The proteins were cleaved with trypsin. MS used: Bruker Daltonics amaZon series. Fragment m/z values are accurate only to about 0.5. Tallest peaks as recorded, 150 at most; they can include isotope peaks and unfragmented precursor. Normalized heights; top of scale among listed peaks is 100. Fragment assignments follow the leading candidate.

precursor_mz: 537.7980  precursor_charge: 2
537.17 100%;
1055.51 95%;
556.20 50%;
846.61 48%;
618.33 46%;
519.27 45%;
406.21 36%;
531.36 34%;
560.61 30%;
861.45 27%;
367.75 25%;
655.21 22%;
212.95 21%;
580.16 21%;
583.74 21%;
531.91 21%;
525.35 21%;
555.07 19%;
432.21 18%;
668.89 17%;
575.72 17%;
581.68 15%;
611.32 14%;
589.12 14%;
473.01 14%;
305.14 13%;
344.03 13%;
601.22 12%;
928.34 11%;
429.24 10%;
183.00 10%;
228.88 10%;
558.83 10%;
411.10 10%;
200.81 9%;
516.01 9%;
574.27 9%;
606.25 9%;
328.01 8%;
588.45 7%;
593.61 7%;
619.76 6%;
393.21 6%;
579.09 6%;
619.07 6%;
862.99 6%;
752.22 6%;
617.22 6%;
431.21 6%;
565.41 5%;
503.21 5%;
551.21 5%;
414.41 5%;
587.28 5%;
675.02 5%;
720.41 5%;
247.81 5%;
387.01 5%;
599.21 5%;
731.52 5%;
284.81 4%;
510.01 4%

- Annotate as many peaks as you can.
    556.20 b(5)
  846.61 y(8)
  618.33 y(6)
  519.27 y(5)
  406.21 y(4)
  305.14 y(3)
  344.03 b(3)
  928.34 b(9)
  429.24 a(4)
  731.52 y(7)

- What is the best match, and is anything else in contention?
  LDDIVITGTK [99%]

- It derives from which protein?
  TonB-dependent receptor (TOL2_C09460, K0NGZ0), residues 33 to 42.